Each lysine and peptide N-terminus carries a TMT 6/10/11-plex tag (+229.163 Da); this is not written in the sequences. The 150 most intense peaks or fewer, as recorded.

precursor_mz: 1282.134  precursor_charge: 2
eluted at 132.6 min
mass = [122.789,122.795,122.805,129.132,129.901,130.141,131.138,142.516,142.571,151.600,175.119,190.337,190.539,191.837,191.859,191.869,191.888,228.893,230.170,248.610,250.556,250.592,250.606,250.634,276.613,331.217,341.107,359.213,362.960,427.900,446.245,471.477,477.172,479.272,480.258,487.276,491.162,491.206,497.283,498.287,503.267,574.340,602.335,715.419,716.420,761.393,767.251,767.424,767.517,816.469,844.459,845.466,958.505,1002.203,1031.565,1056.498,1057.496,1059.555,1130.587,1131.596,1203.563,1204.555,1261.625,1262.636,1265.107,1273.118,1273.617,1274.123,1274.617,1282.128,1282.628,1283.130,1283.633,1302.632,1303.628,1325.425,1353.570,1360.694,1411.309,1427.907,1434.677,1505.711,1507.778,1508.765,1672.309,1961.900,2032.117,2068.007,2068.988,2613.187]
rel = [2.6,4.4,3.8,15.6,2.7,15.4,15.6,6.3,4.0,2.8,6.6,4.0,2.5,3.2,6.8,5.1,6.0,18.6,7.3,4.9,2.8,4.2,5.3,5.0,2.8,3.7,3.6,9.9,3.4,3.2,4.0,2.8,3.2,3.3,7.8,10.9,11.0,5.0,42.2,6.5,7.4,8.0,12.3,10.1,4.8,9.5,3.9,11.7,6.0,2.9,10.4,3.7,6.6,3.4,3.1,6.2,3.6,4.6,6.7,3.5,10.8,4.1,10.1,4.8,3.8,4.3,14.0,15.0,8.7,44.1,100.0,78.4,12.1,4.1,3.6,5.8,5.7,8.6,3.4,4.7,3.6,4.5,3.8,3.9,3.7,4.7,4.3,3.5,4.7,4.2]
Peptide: ESGVLENTAMVFGQMNEPPGAR
Probability: 99%
Modified residues: only the fixed ones
Calculated monoisotopic mass: 2562.2409 Da
Intensity explained: 70%
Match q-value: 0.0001
From protein: ATP synthase subunit beta (atpD, A0A171J9P8)
Measured neutral mass: 2562.253 Da
Identified fragments: parent(2+) M+1 1282.628; parent(2+) M+2 1283.130; parent(2+) 1282.128; y(5) 497.283; tag reporter 129.132; tag reporter 131.138; tag reporter 130.141; parent-NH3(2+) M+1 1274.123; parent-NH3(2+) 1273.617; b(4) 602.335; parent(2+) M+3 1283.633; y(11) 1203.563; b(6) 844.459; b(10) 1261.625; b(5) 715.419; b(1) 359.213; parent-NH3(2+) M+2 1274.617; b(11) 1360.694; a(4) 574.340; y(5)-NH3 480.258; b(3) 503.267; intact tag 230.170; b(9) 1130.587; y(1) 175.119; b(7) 958.505; y(5) M+1 498.287; y(10) 1056.498; b(5) M+1 716.420; b(10) M+1 1262.636; y(18) 1961.900; b(8) 1059.555; parent-H2O(2+) 1273.118; y(12) 1302.632; b(2) 446.245; b(12) 1507.778; a(1) 331.217; b(6) M+1 845.466; y(10) M+1 1057.496; y(12) M+1 1303.628; b(9) M+1 1131.596; a(6) 816.469

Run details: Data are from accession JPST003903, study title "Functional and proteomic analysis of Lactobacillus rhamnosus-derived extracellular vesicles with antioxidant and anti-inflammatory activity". The material is from Lacticaseibacillus rhamnosus. Vesicles lysed in 8 M urea, reduced with DTT, alkylated with iodoacetamide, trypsin digested, C18 desalted, TMT 6-plex labelled and pooled; nano-LC on PepMap C18 50 cm, 180 min gradient, Orbitrap Exploris 480. Sample conditions: strain: BS-Pro-8 (KCTC 15876BP); material: bacterial vesicles (extracellular vesicles and cell-derived vesicles, pooled); method: TMT 6-plex, nano-LC C18, Orbitrap Exploris 480; tmt channels: extracellular vesicles and cell-derived vesicles. The peptides result from digestion with trypsin. The method of fragmentation was HCD.